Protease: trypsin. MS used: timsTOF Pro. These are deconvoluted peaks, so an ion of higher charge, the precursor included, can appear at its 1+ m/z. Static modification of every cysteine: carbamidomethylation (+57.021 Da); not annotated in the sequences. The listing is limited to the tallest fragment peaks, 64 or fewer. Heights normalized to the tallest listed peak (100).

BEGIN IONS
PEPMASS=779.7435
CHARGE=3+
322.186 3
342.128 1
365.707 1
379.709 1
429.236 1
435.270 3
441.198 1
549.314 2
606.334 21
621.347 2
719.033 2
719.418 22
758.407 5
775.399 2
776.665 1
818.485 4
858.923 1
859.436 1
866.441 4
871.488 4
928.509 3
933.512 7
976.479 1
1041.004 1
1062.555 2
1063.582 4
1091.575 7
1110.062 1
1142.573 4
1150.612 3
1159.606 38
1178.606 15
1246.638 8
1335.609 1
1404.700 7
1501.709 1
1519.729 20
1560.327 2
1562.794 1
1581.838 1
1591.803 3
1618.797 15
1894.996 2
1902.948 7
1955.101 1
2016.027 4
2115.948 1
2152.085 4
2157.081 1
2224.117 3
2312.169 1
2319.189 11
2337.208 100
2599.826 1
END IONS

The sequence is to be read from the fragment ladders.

The precursor's neutral mass is 2336.209 Da, given m/z 779.7435 and charge 3+.

Here is the y series, read from the C-terminus and starting from water plus a proton (19.018):
y(n) 549.314: +530.296 = an open gap
y(n) 606.334: +57.020 = G
y(n) 719.418: +113.084 = L/I
y(n) 818.485: +99.067 = V
y(n) 933.512: +115.027 = D
y(n) 1062.555: +129.043 = E
y(n) 1159.606: +97.051 = P
y(n) 1246.638: +87.032 = S
y(n) 2224.117: +977.479 = an open gap
MH+ - last y ion: 113.10 = L/I

b ladder (N-terminus first), start = proton (1.007):
b(n) 322.186: +321.179 = an open gap
b(n) 435.270: +113.084 = L/I
b(n) 621.347: +186.077 = W
b(n) 758.407: +137.060 = H
b(n) 871.488: +113.081 = L/I
b(n) 928.509: +57.021 = G
b(n) 1091.575: +163.066 = Y
b(n) 1178.606: +87.031 = S
b(n) 1404.700: +226.094 = a gap (could be E + P, in either order)
b(n) 1519.729: +115.029 = D
b(n) 1618.797: +99.068 = V
b(n) 1902.948: +284.151 = a gap (could be Q + R, in either order)
b(n) 2016.027: +113.079 = L/I
Beyond the last b ion, up to the whole peptide (MH+, less water): 303.18 = a gap (could be F + R, in either order)

b 322.186 plus y 2224.117 differs from the neutral mass plus two protons by 208.08 = a gap (could be A + H, in either order)
b 1902.948 plus y 549.314 differs from the neutral mass plus two protons by 114.04 = N

Partial sequence: L<gap 208.08>LWHLGYSPEDVLGNL<gap 303.18>. I and L are not distinguished.

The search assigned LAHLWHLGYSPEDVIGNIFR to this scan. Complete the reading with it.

208.08 = AH (calculated 208.096)
303.18 = FR (calculated 303.170)
Whole peptide: calculated 2336.207 Da, measured 2336.209.

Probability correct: 99%
Fragment assignments: 322.186 is b3, 342.128 is internal-PED, 379.709 is b6++, 435.270 is b4, 441.198 is internal-PEDV, 549.314 is y4, 606.334 is y5, 621.347 is b5, 719.418 is y6, 758.407 is b6, 818.485 is y7, 866.441 is b15++, 871.488 is b7, 928.509 is b8, 933.512 is y8, 1062.555 is y9, 1063.582 is a9, 1091.575 is b9, 1142.573 is y10-NH3, 1150.612 is a10, 1159.606 is y10, 1178.606 is b10, 1246.638 is y11, 1404.700 is b12, 1501.709 is b13-H2O, 1519.729 is b13, 1618.797 is b14, 1902.948 is b17, 2016.027 is b18, 2224.117 is y19, 2337.208 is p